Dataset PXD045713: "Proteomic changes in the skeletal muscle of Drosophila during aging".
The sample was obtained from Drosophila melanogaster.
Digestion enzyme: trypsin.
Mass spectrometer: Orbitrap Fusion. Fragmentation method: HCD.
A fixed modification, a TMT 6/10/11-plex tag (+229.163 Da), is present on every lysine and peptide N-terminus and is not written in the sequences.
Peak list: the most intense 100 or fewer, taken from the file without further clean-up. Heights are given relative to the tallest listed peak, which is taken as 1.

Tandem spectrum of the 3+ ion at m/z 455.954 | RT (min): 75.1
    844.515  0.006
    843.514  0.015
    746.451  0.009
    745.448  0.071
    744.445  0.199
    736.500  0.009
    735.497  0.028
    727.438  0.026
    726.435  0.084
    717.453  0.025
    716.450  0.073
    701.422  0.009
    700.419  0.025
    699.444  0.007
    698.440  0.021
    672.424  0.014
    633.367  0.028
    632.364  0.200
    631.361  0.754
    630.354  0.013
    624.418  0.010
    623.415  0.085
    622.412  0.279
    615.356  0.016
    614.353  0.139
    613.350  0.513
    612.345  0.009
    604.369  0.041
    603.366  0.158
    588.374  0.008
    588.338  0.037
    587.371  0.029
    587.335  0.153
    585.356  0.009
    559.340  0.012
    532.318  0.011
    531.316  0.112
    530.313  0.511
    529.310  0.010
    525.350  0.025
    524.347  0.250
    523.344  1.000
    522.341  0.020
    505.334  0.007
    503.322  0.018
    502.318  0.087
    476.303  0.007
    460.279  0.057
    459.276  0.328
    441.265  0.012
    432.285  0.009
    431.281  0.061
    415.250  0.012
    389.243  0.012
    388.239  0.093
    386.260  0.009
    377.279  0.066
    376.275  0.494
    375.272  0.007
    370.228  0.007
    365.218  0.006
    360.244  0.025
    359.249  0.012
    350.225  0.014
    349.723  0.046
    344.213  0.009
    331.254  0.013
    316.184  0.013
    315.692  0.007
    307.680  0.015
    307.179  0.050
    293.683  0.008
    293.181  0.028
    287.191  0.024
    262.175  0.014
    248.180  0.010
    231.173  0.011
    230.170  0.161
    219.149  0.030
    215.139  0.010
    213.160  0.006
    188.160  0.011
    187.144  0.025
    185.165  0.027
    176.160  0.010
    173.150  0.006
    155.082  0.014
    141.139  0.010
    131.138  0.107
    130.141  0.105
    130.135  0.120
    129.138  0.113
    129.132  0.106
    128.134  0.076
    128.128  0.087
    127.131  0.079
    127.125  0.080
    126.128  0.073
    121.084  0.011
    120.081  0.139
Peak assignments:
376.275 → y1
523.344 → y2
262.175 → y2²⁺
622.412 → y3
735.497 → y4
287.191 → b1
388.239 → b2
459.276 → b3
530.313 → b4
631.361 → b5
744.445 → b6
843.514 → b7
359.249 → y1-NH3
505.334 → y2-H2O
370.228 → b2-H2O
441.265 → b3-H2O
613.350 → b5-H2O
726.435 → b6-H2O
360.244 → a2
431.281 → a3
502.318 → a4
603.366 → a5
716.450 → a6
185.165 → int(LV-CO)
187.144 → int(TL-CO)
213.160 → int(LV)
215.139 → int(TL)
120.081 → Imm-F
230.170 → cleaved tag
126.128 → reporter
127.125 → reporter
127.131 → reporter
128.128 → reporter
128.134 → reporter
129.132 → reporter
129.138 → reporter
130.135 → reporter
130.141 → reporter
131.138 → reporter
121.084 → Imm-F iso1
231.173 → cleaved tag iso1
377.279 → y1 iso1
389.243 → b2 iso1
432.285 → a3 iso1
460.279 → b3 iso1
503.322 → a4 iso1
524.347 → y2 iso1
525.350 → y2 iso2
531.316 → b4 iso1
532.318 → b4 iso2
604.369 → a5 iso1
614.353 → b5-H2O iso1
615.356 → b5-H2O iso2
623.415 → y3 iso1
624.418 → y3 iso2
632.364 → b5 iso1
633.367 → b5 iso2
717.453 → a6 iso1
727.438 → b6-H2O iso1
736.500 → y4 iso1
745.448 → b6 iso1
746.451 → b6 iso2
844.515 → b7 iso1
Proposed sequence: GTAATLVFK - firm, 99%
Elemental formula: C58[13C]8H110N12[15N]2O16
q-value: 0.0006
Precursor neutral mass: 1364.840 Da